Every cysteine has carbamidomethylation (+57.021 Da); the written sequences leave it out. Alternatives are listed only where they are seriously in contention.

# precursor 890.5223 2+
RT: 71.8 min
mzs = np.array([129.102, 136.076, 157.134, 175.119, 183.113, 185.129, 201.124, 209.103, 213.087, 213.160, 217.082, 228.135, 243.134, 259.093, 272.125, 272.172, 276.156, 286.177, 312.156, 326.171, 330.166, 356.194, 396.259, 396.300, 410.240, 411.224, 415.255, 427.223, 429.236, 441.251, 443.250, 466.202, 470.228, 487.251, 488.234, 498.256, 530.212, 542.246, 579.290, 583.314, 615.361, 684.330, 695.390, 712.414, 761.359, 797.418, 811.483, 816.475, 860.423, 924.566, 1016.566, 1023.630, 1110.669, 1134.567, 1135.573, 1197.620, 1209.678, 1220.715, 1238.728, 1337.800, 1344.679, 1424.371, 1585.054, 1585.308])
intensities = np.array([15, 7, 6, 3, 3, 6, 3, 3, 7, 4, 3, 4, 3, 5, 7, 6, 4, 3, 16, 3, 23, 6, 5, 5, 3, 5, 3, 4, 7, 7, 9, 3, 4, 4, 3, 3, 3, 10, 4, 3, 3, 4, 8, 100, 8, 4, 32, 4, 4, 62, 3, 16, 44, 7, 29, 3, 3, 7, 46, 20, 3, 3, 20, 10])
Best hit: ISEIVQSVIVPPFVPR, almost certain, 99%
Elemental formula: C84H138N20O22 | Precursor mass error: +0.3 ppm | Share of listed intensity explained: 65% | Bond coverage: 12 of 15 | Protein match: E1 ubiquitin-activating enzyme (A0A3Q0KRK3) | Species: Schistosoma mansoni | Stretches of unproven order: I1-S2, P12-V14
Assigned peaks: [(712.414, "y6"), (924.566, "y8"), (1238.728, "y11"), (1110.669, "y10"), (811.483, "y7"), (330.166, "b3"), (1337.800, "y12"), (312.156, "b3-18"), (1023.630, "y9"), (443.250, "b4"), (695.390, "y6-17"), (441.251, "int. VPPF"), (429.236, "int. SEIV"), (1220.715, "y11-18"), (272.172, "y2"), (213.160, "int. IV"), (228.135, "int. VQ"), (175.119, "y1"), (415.255, "a4"), (183.113, "b2-18"), (243.134, "int. EI"), (615.361, "y5"), (217.082, "int. SE"), (201.124, "b2")]

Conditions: Organism of origin: Schistosoma mansoni. The study maps the proteins of the esophagus and gut of adult Schistosoma mansoni to find vaccine candidates targeted by protective immunity. Dissected esophageal fragments and male heads were compared by shotgun proteomics with the posterior third of the male body, used as a reference proteome for relative quantification. Experimental condition: material: esophageal fragment; time: adult, 45 days after mouse infection. Digest: trypsin.